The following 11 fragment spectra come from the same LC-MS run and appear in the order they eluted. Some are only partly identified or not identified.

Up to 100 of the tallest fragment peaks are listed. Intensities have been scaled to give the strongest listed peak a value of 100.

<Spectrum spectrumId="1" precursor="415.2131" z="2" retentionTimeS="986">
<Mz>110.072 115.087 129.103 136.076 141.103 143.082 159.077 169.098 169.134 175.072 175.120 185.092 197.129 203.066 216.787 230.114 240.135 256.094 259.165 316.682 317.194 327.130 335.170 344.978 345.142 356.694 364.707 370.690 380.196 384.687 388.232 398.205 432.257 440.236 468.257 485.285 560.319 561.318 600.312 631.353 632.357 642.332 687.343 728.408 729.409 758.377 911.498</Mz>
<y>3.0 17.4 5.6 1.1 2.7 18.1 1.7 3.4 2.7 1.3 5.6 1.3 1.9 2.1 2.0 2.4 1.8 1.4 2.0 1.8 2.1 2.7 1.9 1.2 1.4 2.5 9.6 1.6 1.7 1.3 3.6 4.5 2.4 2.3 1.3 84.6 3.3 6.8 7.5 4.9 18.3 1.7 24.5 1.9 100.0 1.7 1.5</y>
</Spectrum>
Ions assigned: 175.120 y1 +R; 317.194 y3 +AA; 388.232 y4 +A; 485.285 y5 +P; 600.312 y6 +D; 687.343 y7 +S; 758.377 y8 +A; 143.082 b2 +AA; 230.114 b3 +S; 345.142 b4 +D; 468.257 y5-NH3; 335.170 y7-H2O 2+; 370.690 y8-H2O 2+; 327.130 b4-H2O; 115.087 a2; 141.103 int(PA-CO); 159.077 int(AS); 169.098 int(PA); 175.072 int(SD-CO); 203.066 int(SD); 240.135 int(PAA)
Ranking: {"AASDPAAAR": "near certain"}
Precursor mass error: +3.2 ppm; Matched intensity: 50%; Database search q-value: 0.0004; Protein match: N-alpha-acetyltransferase 30 (NAA30, Q147X3); Taxon: Homo sapiens

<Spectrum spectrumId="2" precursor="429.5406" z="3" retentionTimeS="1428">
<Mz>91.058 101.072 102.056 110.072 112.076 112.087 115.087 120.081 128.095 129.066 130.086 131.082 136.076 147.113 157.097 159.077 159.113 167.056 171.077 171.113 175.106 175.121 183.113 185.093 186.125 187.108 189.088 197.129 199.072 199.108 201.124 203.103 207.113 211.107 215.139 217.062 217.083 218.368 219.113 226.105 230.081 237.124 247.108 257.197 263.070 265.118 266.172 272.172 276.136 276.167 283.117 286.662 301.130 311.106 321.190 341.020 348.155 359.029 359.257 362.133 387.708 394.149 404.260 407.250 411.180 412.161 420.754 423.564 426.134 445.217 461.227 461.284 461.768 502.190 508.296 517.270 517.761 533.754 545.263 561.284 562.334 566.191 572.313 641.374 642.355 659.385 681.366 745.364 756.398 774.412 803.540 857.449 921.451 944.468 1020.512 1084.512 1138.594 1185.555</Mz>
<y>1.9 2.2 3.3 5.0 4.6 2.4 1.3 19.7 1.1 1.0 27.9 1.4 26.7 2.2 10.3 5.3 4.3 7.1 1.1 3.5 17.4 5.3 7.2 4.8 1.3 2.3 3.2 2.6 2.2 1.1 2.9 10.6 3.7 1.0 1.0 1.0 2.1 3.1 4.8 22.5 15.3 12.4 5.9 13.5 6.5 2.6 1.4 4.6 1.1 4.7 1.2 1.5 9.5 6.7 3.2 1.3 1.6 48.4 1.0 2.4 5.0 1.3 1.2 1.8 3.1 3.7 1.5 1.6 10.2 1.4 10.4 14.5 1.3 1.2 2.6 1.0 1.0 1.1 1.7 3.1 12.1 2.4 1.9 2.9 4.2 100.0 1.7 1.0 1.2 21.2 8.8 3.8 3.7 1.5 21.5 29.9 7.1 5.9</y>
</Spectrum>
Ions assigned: 175.121 y1 +R; 276.167 y2 +T; 404.260 y3 +K; 461.284 y4 +G; 562.334 y5 +T; 659.385 y6 +P; 774.412 y7 +D; 387.708 y7 2+; 921.451 y8 +M(+15.99); 461.227 y8 2+; 1084.512 y9 +Y; 1185.555 y10 +T; 203.103 b2 +TT; 641.374 y6-H2O; 642.355 y6-NH3; 321.190 y6-H2O 2+; 756.398 y7-H2O; 857.449 y8-CH4SO; 1020.512 y9-CH4SO; 533.754 y9-H2O 2+; 185.093 b2-H2O; 348.155 b3-H2O; 175.106 a2; 131.082 int(TG-CO); 159.077 int(TG); 171.113 int(PT-CO); 186.125 int(GK); 199.108 int(PT); 237.124 int(TY-CO); 247.108 int(TY-H2O); 263.070 int(M(+15.99)D); 265.118 int(TY); 311.106 int(YM(+15.99)); 426.134 int(YM(+15.99)D); 112.087 R-NH3 immonium; 136.076 Y immonium
Ranking: {"TTYM(+15.99)DPTGKTR": "near certain"}
Precursor mass error: +2.1 ppm; Matched intensity: 55%; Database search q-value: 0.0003; Protein match: ADP-sugar pyrophosphatase (NUDT5, Q9UKK9); Taxon: Homo sapiens

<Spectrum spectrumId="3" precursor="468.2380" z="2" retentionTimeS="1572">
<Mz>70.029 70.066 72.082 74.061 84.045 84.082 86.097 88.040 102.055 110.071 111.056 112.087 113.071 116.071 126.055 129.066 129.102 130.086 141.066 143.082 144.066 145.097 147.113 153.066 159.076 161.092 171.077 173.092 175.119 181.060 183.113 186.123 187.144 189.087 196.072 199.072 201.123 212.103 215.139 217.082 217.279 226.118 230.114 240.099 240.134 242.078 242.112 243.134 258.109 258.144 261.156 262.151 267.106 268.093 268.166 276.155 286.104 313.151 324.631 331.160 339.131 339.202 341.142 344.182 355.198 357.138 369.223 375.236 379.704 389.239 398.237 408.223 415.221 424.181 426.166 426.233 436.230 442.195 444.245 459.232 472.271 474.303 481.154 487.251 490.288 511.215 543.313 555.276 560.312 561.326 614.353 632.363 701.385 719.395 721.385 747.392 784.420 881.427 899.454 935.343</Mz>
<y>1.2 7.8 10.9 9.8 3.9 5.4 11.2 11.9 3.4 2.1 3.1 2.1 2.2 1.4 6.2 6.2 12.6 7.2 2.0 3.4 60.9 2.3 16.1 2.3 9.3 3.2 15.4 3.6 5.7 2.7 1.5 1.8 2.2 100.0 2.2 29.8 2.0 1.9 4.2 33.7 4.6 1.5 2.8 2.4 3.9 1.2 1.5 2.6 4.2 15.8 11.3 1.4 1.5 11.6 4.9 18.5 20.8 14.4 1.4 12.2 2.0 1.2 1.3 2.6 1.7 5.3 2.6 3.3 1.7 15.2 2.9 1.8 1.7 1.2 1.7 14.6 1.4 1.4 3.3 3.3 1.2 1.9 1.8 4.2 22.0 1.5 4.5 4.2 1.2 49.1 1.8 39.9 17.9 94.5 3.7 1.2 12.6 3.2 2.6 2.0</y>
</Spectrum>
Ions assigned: 147.113 y1 +K; 276.155 y2 +E; 389.239 y3 +I; 490.288 y4 +T; 561.326 y5 +A; 632.363 y6 +A; 719.395 y7 +S; 217.082 b2 +DT; 129.102 y1-H2O; 130.086 y1-NH3; 258.144 y2-H2O; 543.313 y5-H2O; 614.353 y6-H2O; 701.385 y7-H2O; 199.072 b2-H2O; 286.104 b3-H2O; 357.138 b4-H2O; 88.040 a1; 189.087 a2; 459.232 prec-H2O 2+; 141.066 int(SA-H2O); 143.082 int(AA); 145.097 int(AT-CO); 159.076 int(SA); 173.092 int(AT); 187.144 int(TI-CO); 212.103 int(SAA-H2O); 215.139 int(TI); 230.114 int(SAA); 243.134 int(IE); 331.160 int(TSAA); 344.182 int(TIE); 415.221 int(ATIE); 74.061 T immonium; 84.045 E-H2O immonium; 84.082 K-NH3 immonium; 86.097 L/I immonium; 102.055 E immonium
Ranking: {"DTSAATIEK": "near certain"}
Precursor mass error: +0.8 ppm; Matched intensity: 68%; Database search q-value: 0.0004; Protein match: WW domain-binding protein 11 (WBP11, Q9Y2W2); Taxon: Homo sapiens

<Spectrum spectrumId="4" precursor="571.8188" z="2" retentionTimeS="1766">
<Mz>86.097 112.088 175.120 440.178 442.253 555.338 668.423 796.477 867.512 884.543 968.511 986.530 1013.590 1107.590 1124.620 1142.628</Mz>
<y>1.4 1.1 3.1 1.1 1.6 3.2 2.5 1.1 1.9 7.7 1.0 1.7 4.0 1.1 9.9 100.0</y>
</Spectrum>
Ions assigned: 175.120 y1 +R; 884.543 y7; 1013.590 y8 +E; 968.511 b8; 442.253 y3-NH3; 555.338 y4-NH3; 668.423 y5-NH3; 796.477 y6-NH3; 867.512 y7-NH3; 440.178 b4-H2O; 1142.628 prec; 86.097 L/I immonium; 112.088 R-NH3 immonium
Ranking: {"EEAQIIQRR": "very likely"}
Precursor mass error: +2.3 ppm; Matched intensity: 91%; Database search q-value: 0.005; Protein match: Something about silencing protein 10 (UTP3, Q9NQZ2); Taxon: Homo sapiens

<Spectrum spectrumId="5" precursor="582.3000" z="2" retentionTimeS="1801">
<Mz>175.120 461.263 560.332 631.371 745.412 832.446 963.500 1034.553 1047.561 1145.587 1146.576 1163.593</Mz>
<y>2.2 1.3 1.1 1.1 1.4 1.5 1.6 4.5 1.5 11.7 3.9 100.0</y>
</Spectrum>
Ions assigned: 175.120 y1 +R; 963.500 y8; 1034.553 y9 +A; 461.263 y3-NH3; 560.332 y4-NH3; 631.371 y5-NH3; 745.412 y6-NH3; 832.446 y7-NH3; 1163.593 prec
Ranking: {"EANSNAVRFR": "very likely"}
Precursor mass error: +1.0 ppm; Matched intensity: 87%; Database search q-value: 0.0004; Protein match: Condensin complex subunit 3 (NCAPG, Q9BPX3); Taxon: Homo sapiens

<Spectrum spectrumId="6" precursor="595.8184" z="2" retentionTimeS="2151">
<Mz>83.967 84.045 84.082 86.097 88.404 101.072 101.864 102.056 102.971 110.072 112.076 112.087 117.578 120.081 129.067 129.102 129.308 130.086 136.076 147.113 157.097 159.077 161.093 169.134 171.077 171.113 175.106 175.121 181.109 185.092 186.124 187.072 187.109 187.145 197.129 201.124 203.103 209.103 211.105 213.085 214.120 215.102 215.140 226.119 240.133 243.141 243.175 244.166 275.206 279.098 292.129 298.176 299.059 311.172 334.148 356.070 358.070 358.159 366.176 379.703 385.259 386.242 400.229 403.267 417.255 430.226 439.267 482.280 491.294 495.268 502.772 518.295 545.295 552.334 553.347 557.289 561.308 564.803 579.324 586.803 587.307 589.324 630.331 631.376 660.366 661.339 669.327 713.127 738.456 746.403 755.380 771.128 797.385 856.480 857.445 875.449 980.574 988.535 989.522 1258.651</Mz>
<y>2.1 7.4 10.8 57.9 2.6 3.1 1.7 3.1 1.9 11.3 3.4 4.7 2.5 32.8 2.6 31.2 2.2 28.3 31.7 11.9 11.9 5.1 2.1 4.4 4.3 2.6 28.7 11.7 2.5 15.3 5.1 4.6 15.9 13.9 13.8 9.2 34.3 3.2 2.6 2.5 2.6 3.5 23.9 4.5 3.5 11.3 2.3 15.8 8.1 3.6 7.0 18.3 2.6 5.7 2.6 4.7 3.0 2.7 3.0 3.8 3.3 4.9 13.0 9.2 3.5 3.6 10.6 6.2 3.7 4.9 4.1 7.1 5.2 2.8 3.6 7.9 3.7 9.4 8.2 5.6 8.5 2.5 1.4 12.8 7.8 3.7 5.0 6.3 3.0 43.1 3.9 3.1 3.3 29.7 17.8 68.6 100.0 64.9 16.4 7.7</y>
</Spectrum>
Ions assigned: 147.113 y1 +K; 275.206 y2 +K; 403.267 y3 +Q; 518.295 y4 +D; 631.376 y5 +L; 746.403 y6 +D; 875.449 y7 +E; 988.535 y8 +I; 545.295 y9 2+ +T; 203.103 b2 +TT; 129.102 y1-H2O; 130.086 y1-NH3; 385.259 y3-H2O; 386.242 y3-NH3; 857.445 y7-H2O; 185.092 b2-H2O; 298.176 b3-H2O; 175.106 a2; 587.307 prec-NH3 2+; 187.145 int(TI-CO); 197.129 int(TI-H2O); 215.140 int(TI); 358.159 int(IED); 84.045 E-H2O immonium; 84.082 K-NH3 immonium; 86.097 L/I immonium; 101.072 Q immonium; 102.056 E immonium
Ranking: {"TTIEDLDQKK": "near certain"}
Precursor mass error: +2.7 ppm; Matched intensity: 50%; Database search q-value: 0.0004; Protein match: Structural maintenance of chromosomes protein 2 (SMC2, O95347); Taxon: Homo sapiens

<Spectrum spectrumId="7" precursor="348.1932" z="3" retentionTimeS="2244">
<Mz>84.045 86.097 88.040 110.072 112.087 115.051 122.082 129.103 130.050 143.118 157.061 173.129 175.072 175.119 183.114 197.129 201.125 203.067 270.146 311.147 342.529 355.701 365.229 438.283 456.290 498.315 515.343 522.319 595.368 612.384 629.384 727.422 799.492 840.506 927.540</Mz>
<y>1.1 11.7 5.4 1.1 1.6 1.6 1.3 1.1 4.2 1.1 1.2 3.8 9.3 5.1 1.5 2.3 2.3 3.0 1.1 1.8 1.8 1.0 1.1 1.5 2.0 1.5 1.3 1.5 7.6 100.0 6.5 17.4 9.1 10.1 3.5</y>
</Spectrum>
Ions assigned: 175.119 y1 +R; 515.343 y4 +ALR; 727.422 y6 +DP; 840.506 y7 +L; 927.540 y8 +S; 203.067 b2 +DS; 498.315 y4-NH3; 595.368 y5-NH3; 355.701 y6-NH3 2+; 88.040 a1; 175.072 a2; 173.129 int(SL-CO); 183.114 int(SL-H2O); 201.125 int(SL); 438.283 int(PALR); 86.097 L/I immonium; 112.087 R-NH3 immonium
Ranking: {"DSLDPALRR": "likely", "DSIDPALRR": "long shot"}
I/L variants: identical fragment masses.

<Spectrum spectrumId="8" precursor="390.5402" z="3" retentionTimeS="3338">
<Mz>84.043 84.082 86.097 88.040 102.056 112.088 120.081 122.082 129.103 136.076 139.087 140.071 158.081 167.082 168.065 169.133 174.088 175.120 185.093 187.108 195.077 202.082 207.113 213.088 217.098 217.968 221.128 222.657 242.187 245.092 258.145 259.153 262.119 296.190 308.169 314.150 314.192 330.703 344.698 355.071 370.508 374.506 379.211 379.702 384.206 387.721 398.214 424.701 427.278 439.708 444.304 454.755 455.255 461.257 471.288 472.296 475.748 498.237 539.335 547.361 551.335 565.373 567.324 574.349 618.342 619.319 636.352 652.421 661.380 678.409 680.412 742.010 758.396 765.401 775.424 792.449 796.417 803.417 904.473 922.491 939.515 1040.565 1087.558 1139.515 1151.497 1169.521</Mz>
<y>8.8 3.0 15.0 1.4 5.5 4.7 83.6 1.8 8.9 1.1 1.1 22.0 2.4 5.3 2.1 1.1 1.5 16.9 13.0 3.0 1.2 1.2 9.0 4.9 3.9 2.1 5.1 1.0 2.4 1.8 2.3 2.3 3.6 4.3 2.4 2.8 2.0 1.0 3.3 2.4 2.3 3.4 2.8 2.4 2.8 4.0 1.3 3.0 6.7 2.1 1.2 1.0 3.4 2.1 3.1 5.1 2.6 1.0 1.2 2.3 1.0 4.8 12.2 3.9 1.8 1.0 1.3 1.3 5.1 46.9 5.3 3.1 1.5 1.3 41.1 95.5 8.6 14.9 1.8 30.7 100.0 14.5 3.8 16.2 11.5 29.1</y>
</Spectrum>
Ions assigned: 175.120 y1 +R; 444.304 y3 +LR; 222.657 y3 2+; 296.190 y4 2+ +F; 678.409 y5 +S; 792.449 y6 +N; 939.515 y7 +F; 1040.565 y8 +T; 314.192 y2-NH3; 427.278 y3-NH3; 574.349 y4-NH3; 661.380 y5-NH3; 330.703 y5-H2O 2+; 775.424 y6-NH3; 387.721 y6-H2O 2+; 922.491 y7-NH3; 461.257 y7-H2O 2+; 213.088 b2-H2O; 102.056 a1; 174.088 int(NS-CO); 202.082 int(NS); 262.119 int(FN); 86.097 L/I immonium; 112.088 R-NH3 immonium; 120.081 F immonium
Ranking: {"ETFNSFLRR": "near certain"}
Precursor mass error: -0.1 ppm; Matched intensity: 64%; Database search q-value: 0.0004; Protein match: Sorting nexin-17 (SNX17, Q15036); Taxon: Homo sapiens

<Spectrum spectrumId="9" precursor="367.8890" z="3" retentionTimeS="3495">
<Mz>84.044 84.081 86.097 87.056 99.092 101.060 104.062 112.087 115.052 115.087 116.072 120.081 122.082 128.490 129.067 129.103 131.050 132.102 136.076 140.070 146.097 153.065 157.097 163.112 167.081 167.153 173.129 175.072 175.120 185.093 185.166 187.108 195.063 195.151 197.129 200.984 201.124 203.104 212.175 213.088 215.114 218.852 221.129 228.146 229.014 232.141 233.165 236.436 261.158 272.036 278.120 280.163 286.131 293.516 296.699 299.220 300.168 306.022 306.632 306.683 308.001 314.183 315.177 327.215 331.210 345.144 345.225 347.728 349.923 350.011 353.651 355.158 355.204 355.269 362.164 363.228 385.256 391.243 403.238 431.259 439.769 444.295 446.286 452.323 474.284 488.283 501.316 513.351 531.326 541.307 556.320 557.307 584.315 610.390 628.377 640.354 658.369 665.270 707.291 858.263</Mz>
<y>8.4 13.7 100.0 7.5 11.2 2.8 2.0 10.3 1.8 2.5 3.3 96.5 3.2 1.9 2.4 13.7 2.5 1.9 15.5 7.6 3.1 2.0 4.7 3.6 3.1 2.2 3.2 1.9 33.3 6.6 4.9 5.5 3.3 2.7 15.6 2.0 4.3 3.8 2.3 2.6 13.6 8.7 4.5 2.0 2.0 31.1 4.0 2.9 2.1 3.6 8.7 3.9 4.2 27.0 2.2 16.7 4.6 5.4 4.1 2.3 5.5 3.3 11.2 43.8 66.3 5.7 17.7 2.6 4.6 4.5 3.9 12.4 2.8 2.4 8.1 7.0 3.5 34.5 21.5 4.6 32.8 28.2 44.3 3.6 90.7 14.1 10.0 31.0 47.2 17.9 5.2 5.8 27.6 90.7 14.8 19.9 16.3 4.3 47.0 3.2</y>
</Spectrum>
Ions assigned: 175.120 y1 +R; 232.141 y2 +G; 331.210 y3 +V; 444.295 y4 +I; 531.326 y5 +S; 628.377 y6 +P; 228.146 b2 +RA; 327.215 b3 +V; 474.284 b4 +F; 658.369 b6 +PS; 215.114 y2-NH3; 314.183 y3-NH3; 640.354 b6-H2O; 299.220 a3; 446.286 a4; 129.103 int(VG-CO); 157.097 int(VG); 167.081 int(PS-H2O); 173.129 int(SI-CO); 185.093 int(PS); 201.124 int(SI); 86.097 L/I immonium; 112.087 R-NH3 immonium; 120.081 F immonium
Ranking: {"RAVFPSIVGR": "near certain"}
Precursor mass error: -0.3 ppm; Matched intensity: 51%; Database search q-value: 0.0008

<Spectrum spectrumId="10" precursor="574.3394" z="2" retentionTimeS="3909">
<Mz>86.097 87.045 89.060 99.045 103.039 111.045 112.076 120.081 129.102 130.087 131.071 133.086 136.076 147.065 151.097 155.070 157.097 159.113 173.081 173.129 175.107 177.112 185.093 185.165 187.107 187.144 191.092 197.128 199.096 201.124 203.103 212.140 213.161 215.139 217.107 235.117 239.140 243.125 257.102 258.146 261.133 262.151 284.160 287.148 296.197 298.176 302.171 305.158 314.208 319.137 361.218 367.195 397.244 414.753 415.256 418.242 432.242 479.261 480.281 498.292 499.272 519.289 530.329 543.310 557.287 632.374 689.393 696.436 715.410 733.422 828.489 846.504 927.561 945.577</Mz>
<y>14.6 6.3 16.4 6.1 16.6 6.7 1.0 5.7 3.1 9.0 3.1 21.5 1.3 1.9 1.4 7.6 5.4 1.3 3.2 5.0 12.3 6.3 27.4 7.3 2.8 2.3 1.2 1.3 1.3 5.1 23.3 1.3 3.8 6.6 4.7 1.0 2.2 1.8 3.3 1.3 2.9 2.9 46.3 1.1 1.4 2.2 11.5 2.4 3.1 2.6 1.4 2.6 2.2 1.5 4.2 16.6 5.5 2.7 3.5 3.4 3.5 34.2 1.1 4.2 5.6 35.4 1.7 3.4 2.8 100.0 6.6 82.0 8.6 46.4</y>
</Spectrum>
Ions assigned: 262.151 y2 +SR; 361.218 y3 +V; 418.242 y4 +G; 519.289 y5 +T; 632.374 y6 +L; 733.422 y7 +T; 846.504 y8 +L; 945.577 y9 +V; 203.103 b2 +TT; 302.171 b3 +V; 415.256 b4 +L; 715.410 y7-H2O; 828.489 y8-H2O; 414.753 y8-H2O 2+; 927.561 y9-H2O; 185.093 b2-H2O; 284.160 b3-H2O; 397.244 b4-H2O; 498.292 b5-H2O; 175.107 a2; 129.102 int(GV-CO); 157.097 int(GV); 159.113 int(VS-CO); 173.129 int(TV-CO); 185.165 int(VL-CO); 187.107 int(VS); 187.144 int(LT-CO); 197.128 int(LT-H2O); 201.124 int(TV); 213.161 int(VL); 215.139 int(LT); 258.146 int(TGV); 296.197 int(TVL-H2O); 314.208 int(TVL); 86.097 L/I immonium
Ranking: {"TTVLTLTGVSR": "near certain"}
Precursor mass error: +3.0 ppm; Matched intensity: 75%; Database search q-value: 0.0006

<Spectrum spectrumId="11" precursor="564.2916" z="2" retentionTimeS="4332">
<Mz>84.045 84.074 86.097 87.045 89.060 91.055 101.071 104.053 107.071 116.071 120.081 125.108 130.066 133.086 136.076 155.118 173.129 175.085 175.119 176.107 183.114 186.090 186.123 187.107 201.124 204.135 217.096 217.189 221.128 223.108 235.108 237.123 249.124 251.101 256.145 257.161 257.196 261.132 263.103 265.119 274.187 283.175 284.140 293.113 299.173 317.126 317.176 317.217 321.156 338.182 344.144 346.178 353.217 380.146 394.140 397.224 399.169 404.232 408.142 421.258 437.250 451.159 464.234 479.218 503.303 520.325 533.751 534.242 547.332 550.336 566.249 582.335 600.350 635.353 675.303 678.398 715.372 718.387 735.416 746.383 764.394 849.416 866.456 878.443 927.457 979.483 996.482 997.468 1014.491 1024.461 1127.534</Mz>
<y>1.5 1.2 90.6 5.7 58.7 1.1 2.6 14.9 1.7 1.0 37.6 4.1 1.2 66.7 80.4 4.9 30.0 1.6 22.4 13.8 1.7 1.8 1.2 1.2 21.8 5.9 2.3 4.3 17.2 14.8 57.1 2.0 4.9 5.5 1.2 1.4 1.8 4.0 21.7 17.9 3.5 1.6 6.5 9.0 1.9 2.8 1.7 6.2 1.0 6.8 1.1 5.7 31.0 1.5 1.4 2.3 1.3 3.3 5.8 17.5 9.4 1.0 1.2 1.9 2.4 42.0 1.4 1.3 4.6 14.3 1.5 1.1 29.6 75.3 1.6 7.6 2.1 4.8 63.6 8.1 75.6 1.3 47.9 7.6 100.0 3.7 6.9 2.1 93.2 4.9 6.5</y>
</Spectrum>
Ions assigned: 175.119 y1 +R; 274.187 y2 +V; 421.258 y3 +F; 520.325 y4 +V; 635.353 y5 +D; 764.394 y6 +E; 927.457 y7 +Y; 464.234 y7 2+; 1014.491 y8 +S; 201.124 b2 +LS; 257.161 y2-NH3; 404.232 y3-NH3; 503.303 y4-NH3; 746.383 y6-H2O; 996.482 y8-H2O; 997.468 y8-NH3; 183.114 b2-H2O; 346.178 b3-H2O; 173.129 a2; 223.108 int(SY-CO); 251.101 int(SY); 265.119 int(YE-CO); 293.113 int(YE); 344.144 int(EDV); 380.146 int(SYE); 408.142 int(YED); 84.045 E-H2O immonium; 86.097 L/I immonium; 120.081 F immonium; 136.076 Y immonium
Ranking: {"LSYEDVFVR": "near certain"}
Precursor mass error: +2.5 ppm; Matched intensity: 57%; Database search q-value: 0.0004; Protein match: Fatty acid CoA ligase Acsl3 (ACSL3, O95573); Taxon: Homo sapiens

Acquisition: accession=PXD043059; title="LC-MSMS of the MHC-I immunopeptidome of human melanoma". The sample material stems from Homo sapiens. Sample details: extract: MHC class I immunoprecipitated peptides. These peptides were analyzed without prior protease digestion. For these measurements the instrument was orbitrap.